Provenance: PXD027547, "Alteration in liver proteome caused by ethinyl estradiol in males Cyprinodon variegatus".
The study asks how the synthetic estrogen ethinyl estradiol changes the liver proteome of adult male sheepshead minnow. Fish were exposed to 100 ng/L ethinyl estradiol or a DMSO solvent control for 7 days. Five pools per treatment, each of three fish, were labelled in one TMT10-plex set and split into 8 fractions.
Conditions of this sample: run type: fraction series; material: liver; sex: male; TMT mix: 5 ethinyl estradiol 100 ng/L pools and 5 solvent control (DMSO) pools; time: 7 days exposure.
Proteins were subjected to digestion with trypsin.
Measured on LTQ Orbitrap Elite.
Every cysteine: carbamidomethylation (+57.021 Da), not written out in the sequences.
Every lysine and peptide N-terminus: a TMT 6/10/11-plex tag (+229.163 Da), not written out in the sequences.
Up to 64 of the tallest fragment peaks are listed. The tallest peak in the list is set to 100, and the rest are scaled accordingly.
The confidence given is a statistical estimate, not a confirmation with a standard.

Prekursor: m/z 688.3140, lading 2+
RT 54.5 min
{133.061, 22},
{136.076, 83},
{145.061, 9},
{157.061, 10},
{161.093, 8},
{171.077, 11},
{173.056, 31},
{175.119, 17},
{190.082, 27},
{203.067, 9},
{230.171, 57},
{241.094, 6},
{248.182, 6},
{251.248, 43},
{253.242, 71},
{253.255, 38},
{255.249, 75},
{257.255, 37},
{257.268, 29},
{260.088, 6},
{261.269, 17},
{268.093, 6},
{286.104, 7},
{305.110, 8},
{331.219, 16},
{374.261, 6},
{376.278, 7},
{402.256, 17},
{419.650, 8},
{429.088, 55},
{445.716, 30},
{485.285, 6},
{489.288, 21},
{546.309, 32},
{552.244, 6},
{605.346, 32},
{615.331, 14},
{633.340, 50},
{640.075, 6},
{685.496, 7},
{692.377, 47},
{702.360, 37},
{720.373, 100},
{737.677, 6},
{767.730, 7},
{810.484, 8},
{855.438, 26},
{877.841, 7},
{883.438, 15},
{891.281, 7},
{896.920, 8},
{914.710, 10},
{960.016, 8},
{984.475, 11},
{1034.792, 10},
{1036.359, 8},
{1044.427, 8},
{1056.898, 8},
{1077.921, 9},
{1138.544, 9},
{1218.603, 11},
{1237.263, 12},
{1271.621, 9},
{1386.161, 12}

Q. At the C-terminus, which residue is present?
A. It is asparagine (N).

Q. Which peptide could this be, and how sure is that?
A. TASGSSYTSDGN, probability 0.99

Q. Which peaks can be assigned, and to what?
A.
ion	m/z
y1	133.061
Imm-Y	136.076
y2-NH3	173.056
y2	190.082
tag ion	230.171
SDG internal	260.088
y3	305.110
b1	331.219
a2	374.261
b2	402.256
b3	489.288
b4	546.309
a5	605.346
b5-H2O	615.331
b5	633.340
a6	692.377
b6-H2O	702.360
b6	720.373
a7	855.438
b7	883.438
b8	984.475

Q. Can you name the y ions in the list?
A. y1, y2 and y3.